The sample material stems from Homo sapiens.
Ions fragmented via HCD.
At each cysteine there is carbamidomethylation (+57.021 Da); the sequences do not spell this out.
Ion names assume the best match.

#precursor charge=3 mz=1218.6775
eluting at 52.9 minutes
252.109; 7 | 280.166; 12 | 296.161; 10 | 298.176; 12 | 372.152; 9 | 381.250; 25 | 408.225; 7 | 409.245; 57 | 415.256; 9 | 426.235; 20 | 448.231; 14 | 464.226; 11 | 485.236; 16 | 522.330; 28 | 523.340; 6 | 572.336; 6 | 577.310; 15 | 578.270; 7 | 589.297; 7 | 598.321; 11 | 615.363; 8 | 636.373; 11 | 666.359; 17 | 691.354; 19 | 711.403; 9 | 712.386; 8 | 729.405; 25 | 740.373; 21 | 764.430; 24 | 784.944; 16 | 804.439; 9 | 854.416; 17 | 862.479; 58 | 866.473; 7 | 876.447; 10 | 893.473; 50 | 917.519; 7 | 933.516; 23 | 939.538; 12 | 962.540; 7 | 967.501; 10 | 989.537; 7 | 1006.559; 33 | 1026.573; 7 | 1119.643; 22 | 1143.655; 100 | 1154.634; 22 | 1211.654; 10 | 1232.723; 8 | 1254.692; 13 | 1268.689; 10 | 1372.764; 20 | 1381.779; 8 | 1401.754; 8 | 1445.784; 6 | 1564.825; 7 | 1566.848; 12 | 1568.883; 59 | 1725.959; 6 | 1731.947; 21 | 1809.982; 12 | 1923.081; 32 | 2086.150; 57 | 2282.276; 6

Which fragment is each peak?
y4 415.26 | y6 666.36 | y8 862.48 | y9 933.52 | y11 1143.66 | y11++ 572.34 | y13 1372.76 | y15 1568.88 | y15++ 784.94 | y16 1731.95 | y16++ 866.47 | y21++ 1154.63 | y22++ 1211.65 | y26++ 1445.78 | y28++ 1566.85 | b3 296.16 | b4 409.25 | b5 522.33 | b6 636.37 | b7 764.43 | b8 893.47 | b9 1006.56 | b10 1119.64 | b11 1232.72 | b16 1809.98 | b17 1923.08 | b18 2086.15 | b20 2282.28 | y12-NH3 1254.69 | b8-NH3 876.45 | b9-NH3 989.54 | a4 381.25 | internal-HN 252.11 | internal-PVT-H2O 280.17 | internal-PVT 298.18 | internal-NQE 372.15 | internal-LNPT 426.24 | internal-PVHN 448.23 | internal-PTHQ 464.23 | internal-LNQE 485.24 | internal-PTHQI 577.31 | internal-PLAPVH 615.36 | internal-PTHQIY 740.37

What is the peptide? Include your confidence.
  (-17.03)-QALLLNQELLLNPTHQIYPVTQPLAPVHNPISV (99%)